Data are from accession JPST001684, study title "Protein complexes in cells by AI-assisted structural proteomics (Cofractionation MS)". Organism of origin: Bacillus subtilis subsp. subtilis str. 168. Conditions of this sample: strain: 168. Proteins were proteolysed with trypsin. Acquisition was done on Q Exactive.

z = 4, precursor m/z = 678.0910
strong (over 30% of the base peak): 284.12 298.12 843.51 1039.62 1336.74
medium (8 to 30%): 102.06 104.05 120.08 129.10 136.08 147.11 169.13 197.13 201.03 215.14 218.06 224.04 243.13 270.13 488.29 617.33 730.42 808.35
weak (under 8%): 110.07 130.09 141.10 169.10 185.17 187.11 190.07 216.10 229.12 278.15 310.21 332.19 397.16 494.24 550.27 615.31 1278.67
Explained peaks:
  102.06 a(1)
  104.05 immonium M
  110.07 immonium H
  129.10 y(1)-H2O
  130.09 y(1)-NH3
  147.11 y(1)
  215.14 a(2)
  243.13 b(2)
  332.19 y(3)
  550.27 y(5)
  615.31 y(6)-CH4SO
  808.35 y(7)
Candidate: ELLNTLADHLLANTPADVEEAM(+15.99)GQK
ID confidence: tentative